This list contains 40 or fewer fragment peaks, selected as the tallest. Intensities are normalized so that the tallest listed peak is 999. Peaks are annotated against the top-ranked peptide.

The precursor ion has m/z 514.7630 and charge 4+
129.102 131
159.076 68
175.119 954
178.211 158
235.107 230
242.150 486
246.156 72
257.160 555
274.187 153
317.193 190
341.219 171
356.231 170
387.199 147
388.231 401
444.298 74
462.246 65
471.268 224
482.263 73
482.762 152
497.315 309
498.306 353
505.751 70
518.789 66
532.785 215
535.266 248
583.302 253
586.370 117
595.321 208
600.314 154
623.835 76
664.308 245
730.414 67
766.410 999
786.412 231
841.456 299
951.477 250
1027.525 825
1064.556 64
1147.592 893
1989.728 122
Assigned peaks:
mz,ion
175.119,y1
246.156,y2
317.193,y3
388.231,y4
471.268,y5-CH4SO
532.785,b9(2+)
535.266,y5
583.302,b10(2+)
595.321,b5
600.314,y6-CH4SO
623.835,b11-H2O(2+)
664.308,y6
951.477,b8
1064.556,b9
1147.592,b10-H2O
Peptide call: KLDTHPC[+57.0215]VITVQEM[+15.9949]AAAR
Certainty: 0.99
Modifications: carbamidomethylation on C7 and oxidation on M14
Chemical formula: C86H146N26O28S2
Precursor mass error: -0.6 ppm
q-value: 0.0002
Protein match: Heat shock protein 75 kDa, mitochondrial (LOC113508241, A0A7E5X1F1)
Position in protein: 593-610

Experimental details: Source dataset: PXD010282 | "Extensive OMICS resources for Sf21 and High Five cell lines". The study covers Spodoptera frugiperda and Trichoplusia ni. Conditions of this sample: strain: High Five; material: cells; extract: tryptic peptides, high pH reversed-phase prefractionated; method: MaxQuant Andromeda peak list, HCD FTMS. Proteolytic enzyme: trypsin. Note that fragments of known charge are reported as if singly charged.